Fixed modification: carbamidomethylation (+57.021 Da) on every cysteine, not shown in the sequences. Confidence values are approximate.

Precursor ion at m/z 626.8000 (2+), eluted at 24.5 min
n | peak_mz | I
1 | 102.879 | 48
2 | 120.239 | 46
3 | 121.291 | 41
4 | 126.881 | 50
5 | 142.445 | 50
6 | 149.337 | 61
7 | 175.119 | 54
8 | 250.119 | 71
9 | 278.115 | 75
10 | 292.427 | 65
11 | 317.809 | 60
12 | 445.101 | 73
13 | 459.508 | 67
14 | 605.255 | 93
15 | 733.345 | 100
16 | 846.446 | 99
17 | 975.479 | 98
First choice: NYEIKN[Deamidated]EADR [fairly high]
Precursor mass error: +9.8 ppm | Explained intensity: 51% | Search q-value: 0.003 | Protein match: Actin-related protein 2/3 complex subunit 3 (ARPC3, O15145) | Position in protein: 57-66 | Species: Homo sapiens | Precursor neutral mass: 1251.585 Da | Order taken from the database: N1-Y2, N6-D9
Peak labels: y6 = 733.345, y7 = 846.446, y8 = 975.479, y5 = 605.255, b2 = 278.115, a2 = 250.119, y1 = 175.119

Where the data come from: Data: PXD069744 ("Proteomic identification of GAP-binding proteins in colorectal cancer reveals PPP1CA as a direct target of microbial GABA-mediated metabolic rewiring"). Taxon: Homo sapiens. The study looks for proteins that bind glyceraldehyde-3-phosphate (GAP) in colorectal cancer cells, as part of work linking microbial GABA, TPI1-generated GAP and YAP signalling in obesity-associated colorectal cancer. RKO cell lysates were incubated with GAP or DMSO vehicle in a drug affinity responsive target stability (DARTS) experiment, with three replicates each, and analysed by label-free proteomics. Sample conditions: strain: RKO; material: cell lysate; health: colorectal cancer; treatment: glyceraldehyde 3-phosphate. Enzyme: trypsin. MS/MS on Orbitrap Fusion Lumos, fragmentation by HCD.